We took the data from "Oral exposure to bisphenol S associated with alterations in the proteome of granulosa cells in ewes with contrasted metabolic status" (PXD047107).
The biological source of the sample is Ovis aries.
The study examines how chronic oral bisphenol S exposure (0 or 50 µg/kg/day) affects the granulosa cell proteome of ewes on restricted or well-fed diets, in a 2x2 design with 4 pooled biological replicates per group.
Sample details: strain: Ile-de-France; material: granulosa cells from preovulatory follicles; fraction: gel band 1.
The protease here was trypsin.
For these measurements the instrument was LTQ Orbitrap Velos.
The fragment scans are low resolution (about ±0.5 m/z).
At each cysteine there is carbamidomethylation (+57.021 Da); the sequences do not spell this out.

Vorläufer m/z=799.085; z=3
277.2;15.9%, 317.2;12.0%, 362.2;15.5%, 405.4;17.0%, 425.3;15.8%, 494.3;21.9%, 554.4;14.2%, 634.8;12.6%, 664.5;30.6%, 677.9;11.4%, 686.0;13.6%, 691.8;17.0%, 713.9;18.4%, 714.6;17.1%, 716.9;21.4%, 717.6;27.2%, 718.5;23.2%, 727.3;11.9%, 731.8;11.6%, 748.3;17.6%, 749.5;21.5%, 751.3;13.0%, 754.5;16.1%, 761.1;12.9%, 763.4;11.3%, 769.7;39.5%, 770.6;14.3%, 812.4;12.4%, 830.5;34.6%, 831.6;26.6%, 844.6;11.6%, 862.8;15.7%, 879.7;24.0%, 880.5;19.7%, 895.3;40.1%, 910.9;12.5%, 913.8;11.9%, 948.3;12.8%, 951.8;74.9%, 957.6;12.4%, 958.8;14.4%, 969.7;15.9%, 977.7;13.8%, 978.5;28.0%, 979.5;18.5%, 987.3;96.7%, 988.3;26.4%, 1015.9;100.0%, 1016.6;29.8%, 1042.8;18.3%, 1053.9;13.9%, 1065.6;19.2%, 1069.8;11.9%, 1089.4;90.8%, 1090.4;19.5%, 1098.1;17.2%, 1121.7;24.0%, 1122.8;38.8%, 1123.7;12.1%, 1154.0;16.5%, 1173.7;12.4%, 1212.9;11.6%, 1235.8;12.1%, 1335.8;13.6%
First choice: ISEEADAKLKEIVTNFLAGFEA
Probability correct: 99%
Mods: none
Elemental formula: C108H171N25O36
Matched intensity: 40%
Bonds covered: 12 of 21
From protein: ATP synthase subunit alpha (JEQ12_012011, A0A8N7XJ64)
Residues: 532-553
Precursor neutral mass: 2394.233 Da
Assigned peaks:
277.2;15.9% = ?, 317.2;12.0% = ?, 362.2;15.5% = ?, 405.4;17.0% = ?, 425.3;15.8% = ?, 494.3;21.9% = y5, 554.4;14.2% = ?, 634.8;12.6% = ?, 664.5;30.6% = b12^2, 677.9;11.4% = ?, 686.0;13.6% = ?, 691.8;17.0% = ?, 713.9;18.4% = b13^2, 714.6;17.1% = ?, 716.9;21.4% = ?, 717.6;27.2% = ?, 718.5;23.2% = ?, 727.3;11.9% = ?, 731.8;11.6% = ?, 748.3;17.6% = ?, 749.5;21.5% = ?, 751.3;13.0% = ?, 754.5;16.1% = y7, 761.1;12.9% = ?, 763.4;11.3% = ?, 769.7;39.5% = b21^3, 770.6;14.3% = ?, 812.4;12.4% = ?, 830.5;34.6% = ?, 831.6;26.6% = ?, 844.6;11.6% = b8, 862.8;15.7% = ?, 879.7;24.0% = ?, 880.5;19.7% = ?, 895.3;40.1% = b16^2, 910.9;12.5% = ?, 913.8;11.9% = ?, 948.3;12.8% = ?, 951.8;74.9% = b17^2, 957.6;12.4% = b9, 958.8;14.4% = ?, 969.7;15.9% = ?, 977.7;13.8% = ?, 978.5;28.0% = ?, 979.5;18.5% = ?, 987.3;96.7% = b18^2, 988.3;26.4% = ?, 1015.9;100.0% = b19^2, 1016.6;29.8% = ?, 1042.8;18.3% = ?, 1053.9;13.9% = ?, 1065.6;19.2% = ?, 1069.8;11.9% = ?, 1089.4;90.8% = b20^2, 1090.4;19.5% = ?, 1098.1;17.2% = y20^2, 1121.7;24.0% = ?, 1122.8;38.8% = ?, 1123.7;12.1% = ?, 1154.0;16.5% = b21^2, 1173.7;12.4% = ?, 1212.9;11.6% = ?, 1235.8;12.1% = ?, 1335.8;13.6% = ?